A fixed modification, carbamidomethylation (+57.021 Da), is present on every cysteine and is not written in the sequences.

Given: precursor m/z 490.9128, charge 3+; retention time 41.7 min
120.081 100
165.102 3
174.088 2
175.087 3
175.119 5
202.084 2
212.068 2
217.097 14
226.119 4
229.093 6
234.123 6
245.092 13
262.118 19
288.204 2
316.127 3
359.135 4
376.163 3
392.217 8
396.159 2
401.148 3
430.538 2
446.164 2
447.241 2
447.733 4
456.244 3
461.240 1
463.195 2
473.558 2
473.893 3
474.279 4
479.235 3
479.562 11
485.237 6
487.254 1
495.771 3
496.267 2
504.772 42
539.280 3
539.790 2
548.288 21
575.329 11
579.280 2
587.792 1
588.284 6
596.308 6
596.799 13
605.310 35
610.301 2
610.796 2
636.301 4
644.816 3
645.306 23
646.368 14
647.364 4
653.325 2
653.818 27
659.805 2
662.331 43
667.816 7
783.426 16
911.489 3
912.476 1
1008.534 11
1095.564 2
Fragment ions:
175.119: y1 +R
288.204: y2 +L
474.279: y3 +W
575.329: y4 +T
646.368: y5 +A
783.426: y6 +H
392.217: y6++
911.489: y7 +Q
456.244: y7++
1008.534: y8 +P
504.772: y8++
1095.564: y9 +S
548.288: y9++
605.310: y10++ +N
662.331: y11++ +N
262.118: b2 +FN
376.163: b3 +N
463.195: b4 +S
447.241: y7-H2O++
447.733: y7-NH3++
495.771: y8-H2O++
539.280: y9-H2O++
596.308: y10-H2O++
596.799: y10-NH3++
653.325: y11-H2O++
653.818: y11-NH3++
245.092: b2-NH3
359.135: b3-NH3
446.164: b4-NH3
234.123: a2
485.237: p-NH3+++
174.088: internal-NS-CO
202.084: internal-NS
226.119: internal-PQ
229.093: internal-NN
316.127: internal-NNS
120.081: imm(F)
Proposed sequence: FNNSPQHATWLR
Est. probability: 0.99
Modifications: none | Calculated monoisotopic mass: 1469.7164 Da | Mass error: +0.1 ppm | Cleavages seen: 11 of 11 | Precursor neutral mass: 1469.717 Da | Residues the ladder does not order: none

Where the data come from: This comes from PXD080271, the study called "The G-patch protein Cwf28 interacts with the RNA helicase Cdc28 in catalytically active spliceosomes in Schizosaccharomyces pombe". Sample species: Schizosaccharomyces pombe. Sample details: strain: h- cwf28-TAP::KanMX4; genotype: Cwf28 C-terminally TAP-tagged; material: tandem affinity purification eluate from cells; treatment: bait: Cwf28-TAP; medium: YE + 5S, 32 °C; extract: tandem affinity purification, tryptic digest. Protease: trypsin. These are HCD spectra acquired on LTQ Orbitrap Elite.